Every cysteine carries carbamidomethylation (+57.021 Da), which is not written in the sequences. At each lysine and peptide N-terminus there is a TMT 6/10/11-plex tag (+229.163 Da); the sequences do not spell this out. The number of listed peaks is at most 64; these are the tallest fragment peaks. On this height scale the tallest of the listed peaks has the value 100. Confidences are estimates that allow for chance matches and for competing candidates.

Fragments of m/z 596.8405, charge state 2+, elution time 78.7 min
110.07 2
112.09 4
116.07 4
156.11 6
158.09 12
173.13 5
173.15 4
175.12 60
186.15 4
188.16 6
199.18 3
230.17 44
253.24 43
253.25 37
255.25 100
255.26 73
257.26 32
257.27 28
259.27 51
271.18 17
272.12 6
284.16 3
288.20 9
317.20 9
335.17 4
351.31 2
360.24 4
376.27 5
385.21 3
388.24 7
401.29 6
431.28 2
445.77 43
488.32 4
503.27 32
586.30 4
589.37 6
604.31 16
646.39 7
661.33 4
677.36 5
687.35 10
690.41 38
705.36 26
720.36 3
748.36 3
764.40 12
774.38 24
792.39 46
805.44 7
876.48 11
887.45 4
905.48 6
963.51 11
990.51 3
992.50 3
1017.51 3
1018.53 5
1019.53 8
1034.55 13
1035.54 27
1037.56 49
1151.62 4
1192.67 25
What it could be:
1. SADTTSILR (prob. 99%)
Elemental formula: C47[13C]4H90N13[15N]O18
Error: +0.2 ppm
Explained intensity: 42%
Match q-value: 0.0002
From protein: Phospholipase B-like (MGAL_10B003216, A0A8B6FWM5)
Position in protein: 31-39
Matched peaks:
112.09  immonium R-NH3
158.09  y1-NH3
175.12  y1
230.17  cleaved tag
271.18  y2-NH3
288.20  y2
317.20  b1
360.24  a2
388.24  b2
401.29  y3
488.32  y4
503.27  b3
586.30  b4-H2O
589.37  y5
604.31  b4
677.36  a5
687.35  b5-H2O
690.41  y6
705.36  b5
764.40  a6
774.38  b6-H2O
792.39  b6
805.44  y7
876.48  y8
905.48  b7
1192.67  parent

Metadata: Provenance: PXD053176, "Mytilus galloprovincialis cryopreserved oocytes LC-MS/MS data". Organism: Mytilus galloprovincialis. Sample details: material: oocytes; multiplexed conditions: seawater control, DMSO 1.5 M, ethylene glycol 1.5 M, each cryoprotectant with flash freezing or monitored slow freezing; fraction: 3. Proteolysis: trypsin. Which instrument? LTQ Orbitrap Elite.